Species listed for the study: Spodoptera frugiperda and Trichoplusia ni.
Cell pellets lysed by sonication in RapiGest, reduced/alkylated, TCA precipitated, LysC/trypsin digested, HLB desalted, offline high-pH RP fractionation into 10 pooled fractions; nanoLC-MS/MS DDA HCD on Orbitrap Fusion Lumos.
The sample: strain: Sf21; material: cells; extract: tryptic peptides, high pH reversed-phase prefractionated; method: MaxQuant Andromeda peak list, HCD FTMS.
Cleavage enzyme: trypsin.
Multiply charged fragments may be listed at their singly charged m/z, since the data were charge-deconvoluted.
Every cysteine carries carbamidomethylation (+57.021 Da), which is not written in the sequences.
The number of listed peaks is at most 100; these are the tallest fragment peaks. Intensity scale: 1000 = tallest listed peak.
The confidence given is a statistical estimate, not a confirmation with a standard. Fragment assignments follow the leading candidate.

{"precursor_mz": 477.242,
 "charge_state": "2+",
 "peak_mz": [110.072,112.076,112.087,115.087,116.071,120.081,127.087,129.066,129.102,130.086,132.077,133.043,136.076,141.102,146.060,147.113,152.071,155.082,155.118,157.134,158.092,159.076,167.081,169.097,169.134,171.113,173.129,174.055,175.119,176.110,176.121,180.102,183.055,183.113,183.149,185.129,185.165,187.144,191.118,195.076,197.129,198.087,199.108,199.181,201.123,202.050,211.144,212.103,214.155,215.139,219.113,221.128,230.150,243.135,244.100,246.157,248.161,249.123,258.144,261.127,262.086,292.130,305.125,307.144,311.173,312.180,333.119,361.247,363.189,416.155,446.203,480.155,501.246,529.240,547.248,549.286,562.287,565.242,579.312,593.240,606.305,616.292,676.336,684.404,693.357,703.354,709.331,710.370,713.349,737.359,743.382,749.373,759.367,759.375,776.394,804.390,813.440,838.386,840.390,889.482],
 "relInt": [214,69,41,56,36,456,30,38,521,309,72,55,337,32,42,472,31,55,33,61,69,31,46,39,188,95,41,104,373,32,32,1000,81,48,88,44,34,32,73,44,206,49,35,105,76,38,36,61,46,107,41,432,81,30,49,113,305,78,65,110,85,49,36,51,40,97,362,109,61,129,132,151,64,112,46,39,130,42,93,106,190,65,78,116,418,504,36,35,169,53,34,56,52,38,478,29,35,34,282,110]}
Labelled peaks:
y1-H2O	129.102
y1-NH3	130.086
y1	147.113
b2-CH4SO	197.129
y2-H2O	230.150
y2	248.161
b2	261.127
b3-CH4SO	311.173
y3	361.247
internal NW(+31.99)L	446.203
internal M(+15.99)NW(+31.99)	480.155
b4-CH4SO	529.240
internal NW(+31.99)LT	547.248
y4-NH3	562.287
a4	565.242
y4	579.312
b4	593.240
y5-NH3	676.336
y5	693.357
y6-CH4SO	776.394
y6	840.390
Likeliest peptide: LM(+15.99)NW(+31.99)LTK
Confidence: fairly high, 90%
Alternative assignments: n/a
Modified residues: oxidation on M2 and dioxidation on W4
Elemental formula: C42H68N10O13S
Share of listed intensity explained: 34%
Order not fixed by the main ion series: none